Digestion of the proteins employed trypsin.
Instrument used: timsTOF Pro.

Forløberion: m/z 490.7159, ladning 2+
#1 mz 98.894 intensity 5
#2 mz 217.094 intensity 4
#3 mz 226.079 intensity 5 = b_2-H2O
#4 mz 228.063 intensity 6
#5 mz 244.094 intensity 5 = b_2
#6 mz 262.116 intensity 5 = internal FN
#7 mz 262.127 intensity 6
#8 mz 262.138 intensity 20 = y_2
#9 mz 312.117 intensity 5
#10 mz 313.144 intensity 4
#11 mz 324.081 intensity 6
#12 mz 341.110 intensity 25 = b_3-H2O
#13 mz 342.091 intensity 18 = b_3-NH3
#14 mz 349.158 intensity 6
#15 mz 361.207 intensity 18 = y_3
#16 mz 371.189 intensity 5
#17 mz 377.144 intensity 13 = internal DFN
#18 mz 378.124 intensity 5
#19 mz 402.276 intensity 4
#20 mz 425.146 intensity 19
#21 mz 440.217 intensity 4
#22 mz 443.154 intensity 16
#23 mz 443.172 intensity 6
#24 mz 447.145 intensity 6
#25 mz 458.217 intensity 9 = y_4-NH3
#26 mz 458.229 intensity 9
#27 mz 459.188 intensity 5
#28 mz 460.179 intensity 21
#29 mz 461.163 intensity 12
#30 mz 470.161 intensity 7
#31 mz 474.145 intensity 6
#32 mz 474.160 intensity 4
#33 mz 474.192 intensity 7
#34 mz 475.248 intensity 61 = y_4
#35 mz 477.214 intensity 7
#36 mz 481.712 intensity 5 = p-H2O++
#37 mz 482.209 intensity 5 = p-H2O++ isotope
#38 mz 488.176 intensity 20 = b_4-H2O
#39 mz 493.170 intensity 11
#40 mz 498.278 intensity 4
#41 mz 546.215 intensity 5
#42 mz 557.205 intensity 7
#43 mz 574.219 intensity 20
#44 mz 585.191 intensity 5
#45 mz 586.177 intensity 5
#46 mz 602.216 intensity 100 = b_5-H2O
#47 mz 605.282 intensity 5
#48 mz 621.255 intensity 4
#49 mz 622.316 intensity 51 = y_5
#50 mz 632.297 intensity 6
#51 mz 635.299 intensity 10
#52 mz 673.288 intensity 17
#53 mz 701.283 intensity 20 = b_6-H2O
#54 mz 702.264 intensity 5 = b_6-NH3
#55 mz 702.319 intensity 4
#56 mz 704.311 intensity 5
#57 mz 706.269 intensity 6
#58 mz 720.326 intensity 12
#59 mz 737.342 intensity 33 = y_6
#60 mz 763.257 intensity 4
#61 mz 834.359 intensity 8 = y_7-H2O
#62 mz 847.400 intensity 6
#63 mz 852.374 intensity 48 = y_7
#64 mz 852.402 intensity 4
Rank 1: QDDFNVDK, probability 99%
Modified residues: none
Molecular formula: C41H61N11O17
Theoretical neutral mass: 979.4247 Da
Precursor mass error: -7.6 ppm
Share of listed intensity explained: 59%
Cleavages seen: 6 of 7
Residues whose order the peaks leave open: D7-K8